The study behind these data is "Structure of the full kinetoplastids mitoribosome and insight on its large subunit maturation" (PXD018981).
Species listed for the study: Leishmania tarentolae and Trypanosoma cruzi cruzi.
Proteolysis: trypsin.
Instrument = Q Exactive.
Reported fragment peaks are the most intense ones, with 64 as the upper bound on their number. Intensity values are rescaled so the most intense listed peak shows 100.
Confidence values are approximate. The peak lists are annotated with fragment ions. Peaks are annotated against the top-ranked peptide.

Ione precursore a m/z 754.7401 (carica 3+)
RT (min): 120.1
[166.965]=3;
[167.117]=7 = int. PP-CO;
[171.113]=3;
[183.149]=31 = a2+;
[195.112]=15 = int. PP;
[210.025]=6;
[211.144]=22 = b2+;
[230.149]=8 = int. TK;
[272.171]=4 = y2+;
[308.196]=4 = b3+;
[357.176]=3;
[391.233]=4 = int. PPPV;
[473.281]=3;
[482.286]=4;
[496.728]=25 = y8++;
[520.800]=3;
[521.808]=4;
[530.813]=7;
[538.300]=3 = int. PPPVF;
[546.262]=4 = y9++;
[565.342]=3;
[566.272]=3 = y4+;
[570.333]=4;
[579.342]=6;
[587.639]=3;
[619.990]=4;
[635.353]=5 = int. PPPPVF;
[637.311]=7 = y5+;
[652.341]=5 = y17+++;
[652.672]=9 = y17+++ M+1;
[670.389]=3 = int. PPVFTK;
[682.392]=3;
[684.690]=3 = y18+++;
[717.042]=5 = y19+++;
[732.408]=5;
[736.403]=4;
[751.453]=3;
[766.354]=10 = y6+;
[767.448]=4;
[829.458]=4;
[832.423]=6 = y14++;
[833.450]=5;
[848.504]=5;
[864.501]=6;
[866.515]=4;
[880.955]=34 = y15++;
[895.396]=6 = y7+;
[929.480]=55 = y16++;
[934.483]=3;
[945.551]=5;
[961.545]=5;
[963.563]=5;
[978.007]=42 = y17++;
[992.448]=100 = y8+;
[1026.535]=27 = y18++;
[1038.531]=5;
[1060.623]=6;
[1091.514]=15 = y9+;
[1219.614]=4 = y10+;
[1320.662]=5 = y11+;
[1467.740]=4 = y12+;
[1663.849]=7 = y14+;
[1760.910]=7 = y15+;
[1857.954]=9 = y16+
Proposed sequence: IPPPPPPVFTKVPEEAYMPR
Match confidence: 0.99
Monoisotopic mass: 2261.1918 Da
Intensity explained: 79%
Bond coverage: 16 of 19
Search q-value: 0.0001
Measured neutral mass: 2261.198 Da
Residues whose order the peaks leave open: P7-V8, Y17-M18, P19-R20